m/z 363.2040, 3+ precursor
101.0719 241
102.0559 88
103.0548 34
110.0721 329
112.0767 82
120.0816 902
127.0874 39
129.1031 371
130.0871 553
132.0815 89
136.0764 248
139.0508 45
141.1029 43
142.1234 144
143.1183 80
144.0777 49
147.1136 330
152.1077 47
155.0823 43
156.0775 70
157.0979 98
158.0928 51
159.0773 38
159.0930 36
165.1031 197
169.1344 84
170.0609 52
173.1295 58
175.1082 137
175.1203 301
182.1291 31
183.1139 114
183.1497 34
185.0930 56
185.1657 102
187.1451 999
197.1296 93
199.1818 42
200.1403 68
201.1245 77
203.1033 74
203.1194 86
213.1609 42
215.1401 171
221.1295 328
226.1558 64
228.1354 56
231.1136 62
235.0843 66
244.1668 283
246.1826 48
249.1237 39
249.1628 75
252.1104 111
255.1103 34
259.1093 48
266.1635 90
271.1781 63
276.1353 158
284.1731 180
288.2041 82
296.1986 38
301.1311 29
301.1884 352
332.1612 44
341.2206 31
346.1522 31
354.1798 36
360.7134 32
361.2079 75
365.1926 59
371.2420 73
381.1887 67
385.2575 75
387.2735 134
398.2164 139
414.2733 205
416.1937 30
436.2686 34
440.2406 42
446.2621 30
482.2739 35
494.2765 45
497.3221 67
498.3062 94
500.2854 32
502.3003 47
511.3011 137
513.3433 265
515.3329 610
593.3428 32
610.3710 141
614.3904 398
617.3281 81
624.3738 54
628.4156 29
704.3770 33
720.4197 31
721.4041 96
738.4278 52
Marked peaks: 147.1136 = y1 +K, 284.1731 = y2 +H, 398.2164 = y3 +N, 511.3011 = y4 +L, 610.3710 = y5 +V, 738.4278 = y6 +Q, 203.1033 = b2 +TT, 129.1031 = y1-H2O, 130.0871 = y1-NH3, 266.1635 = y2-H2O, 381.1887 = y3-NH3, 494.2765 = y4-NH3, 593.3428 = y5-NH3, 721.4041 = y6-NH3, 361.2079 = y6-NH3++, 185.0930 = b2-H2O, 332.1612 = b3-H2O, 175.1082 = a2, 341.2206 = int QVL, 365.1926 = int LNH, 101.0719 = Imm-Q, 110.0721 = Imm-H, 120.0816 = Imm-F
Peptide: TTFQVLNHK (99%)
Modifications: none | Calculated monoisotopic mass: 1086.5822 Da | Precursor mass error: +7.3 ppm | Bond coverage: 7 of 8 | From protein: ER membrane protein complex subunit 1 (CAALFM_C501410CA, A0A1D8PN56) | Species: Candida albicans | Measured neutral mass: 1086.590 Da | Stretches of unproven order: none

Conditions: Sample: Candida albicans. Sample details: material: isolated mitochondria; extract: FASP trypsin digest. Protein cleavage by trypsin. Mass spectrometer: LTQ Orbitrap Elite. Fragmentation method: HCD.